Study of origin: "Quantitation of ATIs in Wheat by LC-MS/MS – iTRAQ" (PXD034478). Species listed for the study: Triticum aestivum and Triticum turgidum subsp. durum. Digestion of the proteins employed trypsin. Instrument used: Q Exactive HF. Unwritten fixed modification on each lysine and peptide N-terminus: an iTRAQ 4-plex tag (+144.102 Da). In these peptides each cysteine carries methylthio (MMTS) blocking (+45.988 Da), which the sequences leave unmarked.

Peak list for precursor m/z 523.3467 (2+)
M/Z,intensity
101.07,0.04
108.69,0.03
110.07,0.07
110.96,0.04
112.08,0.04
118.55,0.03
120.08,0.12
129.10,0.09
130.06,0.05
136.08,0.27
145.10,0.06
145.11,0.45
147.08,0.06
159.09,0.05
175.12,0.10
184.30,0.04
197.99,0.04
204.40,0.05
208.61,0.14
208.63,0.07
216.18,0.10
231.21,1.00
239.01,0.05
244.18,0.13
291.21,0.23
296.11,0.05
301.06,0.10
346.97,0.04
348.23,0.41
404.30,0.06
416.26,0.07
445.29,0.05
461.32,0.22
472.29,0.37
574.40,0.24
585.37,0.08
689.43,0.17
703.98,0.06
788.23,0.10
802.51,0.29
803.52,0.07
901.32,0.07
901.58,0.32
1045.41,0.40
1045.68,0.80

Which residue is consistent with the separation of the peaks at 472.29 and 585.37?
The difference is 113.08, which corresponds to leucine or isoleucine (L/I), residue mass 113.08.

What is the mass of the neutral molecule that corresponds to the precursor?
It is 1044.679 Da, since (m/z − 1.00728) × 2 gives that value.

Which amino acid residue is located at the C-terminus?
Residue: lysine (K).

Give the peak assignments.
- 291.21: y1 +K
- 348.23: y2 +G
- 461.32: y3 +I
- 574.40: y4 +I
- 689.43: y5 +D
- 802.51: y6 +L
- 244.18: b1 +V
- 472.29: b3 +LD
- 585.37: b4 +I
- 216.18: a1
- 1045.68: p
- 145.11: cleaved tag

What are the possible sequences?
VLDIIGK
Probability: 0.99
Could also be: none in contention

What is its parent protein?
phosphoribosylformylglycinamidine cyclo-ligase (TRITD_5Bv1G237070, A0A9R0XMA2, Triticum turgidum), residues 276 to 282 (not unique: other genes encoding it, 1).

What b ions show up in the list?
b1, b3 and b4.

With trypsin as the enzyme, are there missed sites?
No.